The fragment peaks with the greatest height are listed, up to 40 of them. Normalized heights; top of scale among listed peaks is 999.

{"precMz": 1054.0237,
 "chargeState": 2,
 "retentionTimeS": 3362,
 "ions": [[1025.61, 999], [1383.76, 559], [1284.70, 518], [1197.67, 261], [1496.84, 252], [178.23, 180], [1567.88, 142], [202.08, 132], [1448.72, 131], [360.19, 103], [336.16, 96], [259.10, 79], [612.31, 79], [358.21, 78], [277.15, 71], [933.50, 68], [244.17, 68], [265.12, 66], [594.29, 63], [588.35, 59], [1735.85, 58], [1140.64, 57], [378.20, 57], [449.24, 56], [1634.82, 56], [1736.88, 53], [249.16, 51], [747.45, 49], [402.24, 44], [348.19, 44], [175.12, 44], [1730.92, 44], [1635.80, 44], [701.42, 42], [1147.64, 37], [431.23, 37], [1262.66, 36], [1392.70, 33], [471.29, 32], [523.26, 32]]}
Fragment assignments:
y2+ 244.17
y3+ 358.21
y4+ 471.29
y6+ 747.45
y8+ 933.50
y10+ 1147.64
y11+ 1262.66
y13+ 1448.72
y14+ 1634.82
y15+ 1735.85
b2+ 202.08
b3+ 259.10
Top hit: NSGITWGEDTLGEYLINPK
How sure: near certain, 99%
Alternative assignments: n/a
Mods: none | Monoisotopic mass: 2106.0269 Da | Precursor error: +2.8 ppm | Share of listed intensity explained: 17% | Backbone bonds with an ion: 12 of 18 | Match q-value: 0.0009 | Observed mass: 2106.033 Da | Order taken from the database: N1-S2, G7-E8, T10-L11, G12-E13, Y14-L15, P18-K19
Likely also present: YLTYAIVSGDPNILSVNIR, 2+, precursor 1054.58. Ions: y1+ 175.12, b2+ 277.15, b3+ 378.20, y3+ 402.24, y5+ 588.35, b5+ 612.31, y9+ 1025.61, y10+ 1140.64, y11+ 1197.67, y12+ 1284.70, y13+ 1383.76, y14+ 1496.84, y15+ 1567.88

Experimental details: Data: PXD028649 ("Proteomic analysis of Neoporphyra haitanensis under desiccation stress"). Sample species: Pyropia haitanensis. Recorded for this sample: material: thalli; treatment: hydrated (control). Digestion: trypsin. The measurements used Orbitrap Fusion Lumos as the mass spectrometer and HCD for fragmentation.